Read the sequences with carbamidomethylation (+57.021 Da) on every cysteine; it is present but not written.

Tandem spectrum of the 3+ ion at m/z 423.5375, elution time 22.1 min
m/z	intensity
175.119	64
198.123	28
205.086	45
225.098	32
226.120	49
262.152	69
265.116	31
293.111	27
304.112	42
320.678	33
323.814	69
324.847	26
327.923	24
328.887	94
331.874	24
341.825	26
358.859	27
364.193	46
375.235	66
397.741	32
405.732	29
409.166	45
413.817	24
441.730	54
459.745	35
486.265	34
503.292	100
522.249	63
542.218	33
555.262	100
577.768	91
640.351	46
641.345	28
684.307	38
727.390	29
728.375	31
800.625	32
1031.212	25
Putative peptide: PQSNDSHQLSR, secure, 99%
Modifications: none
Chemical formula: C50H81N19O20
Calculated monoisotopic mass: 1267.5905 Da
Mass error: +0.1 ppm
Matched intensity: 46%
Backbone bonds with an ion: 7 of 10
Residues whose order the peaks leave open: P1-Q2, S3-D5
Fragment ions:
175.119	64	y1
198.123	28	a2
205.086	45	?
225.098	32	int SH
226.120	49	b2
262.152	69	y2
265.116	31	?
293.111	27	?
304.112	42	?
320.678	33	y5++
323.814	69	?
324.847	26	?
327.923	24	?
328.887	94	?
331.874	24	?
341.825	26	?
358.859	27	?
364.193	46	y6++
375.235	66	y3
397.741	32	?
405.732	29	?
409.166	45	?
413.817	24	?
441.730	54	?
459.745	35	?
486.265	34	y4-NH3
503.292	100	y4
522.249	63	y9++
542.218	33	b5
555.262	100	?
577.768	91	y10-NH3++
640.351	46	y5
641.345	28	?
684.307	38	?
727.390	29	y6
728.375	31	?
800.625	32	?
1031.212	25	?

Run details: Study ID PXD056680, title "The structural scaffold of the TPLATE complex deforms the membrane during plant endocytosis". Material from Arabidopsis thaliana was analysed. The sample was digested using trypsin.